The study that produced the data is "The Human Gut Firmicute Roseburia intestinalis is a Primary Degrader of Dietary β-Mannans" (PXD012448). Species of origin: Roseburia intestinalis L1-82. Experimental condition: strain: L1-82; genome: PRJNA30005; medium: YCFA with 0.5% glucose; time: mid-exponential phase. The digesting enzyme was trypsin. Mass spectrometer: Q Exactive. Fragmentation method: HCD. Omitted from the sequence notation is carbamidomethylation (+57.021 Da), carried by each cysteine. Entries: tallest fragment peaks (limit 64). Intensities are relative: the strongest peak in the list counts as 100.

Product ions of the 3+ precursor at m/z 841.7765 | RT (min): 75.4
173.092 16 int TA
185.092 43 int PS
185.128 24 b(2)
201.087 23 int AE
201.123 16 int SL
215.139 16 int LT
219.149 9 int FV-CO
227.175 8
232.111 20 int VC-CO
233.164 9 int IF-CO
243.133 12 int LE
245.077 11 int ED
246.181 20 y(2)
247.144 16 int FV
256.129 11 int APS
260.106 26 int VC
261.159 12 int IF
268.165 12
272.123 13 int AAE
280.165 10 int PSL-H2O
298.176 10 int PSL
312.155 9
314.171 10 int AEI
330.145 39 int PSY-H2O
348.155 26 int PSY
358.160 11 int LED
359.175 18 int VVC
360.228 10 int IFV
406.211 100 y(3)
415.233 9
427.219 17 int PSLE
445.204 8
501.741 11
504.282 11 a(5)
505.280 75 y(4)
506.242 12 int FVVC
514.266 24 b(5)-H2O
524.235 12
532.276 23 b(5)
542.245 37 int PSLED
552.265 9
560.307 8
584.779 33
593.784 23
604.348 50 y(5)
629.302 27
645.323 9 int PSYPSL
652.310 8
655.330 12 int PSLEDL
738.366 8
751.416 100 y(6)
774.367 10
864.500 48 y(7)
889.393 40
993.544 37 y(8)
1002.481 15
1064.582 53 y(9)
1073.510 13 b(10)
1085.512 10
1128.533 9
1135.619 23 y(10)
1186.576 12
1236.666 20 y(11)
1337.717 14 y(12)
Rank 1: IAPSYPSLEDLTTAAEIFVVCVK (confidence 99%)
Theoretical neutral mass: 2522.2978 Da
Error: +3.9 ppm
Intensity explained: 80%
Bond coverage: 14 of 22
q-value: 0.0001
From protein: Aminotransferase/MSMEI_6121 (RIL182_03212, C7G766)
Order not shown by the fragments: I1-A2, P3-Y5, P6-D10, V22-K23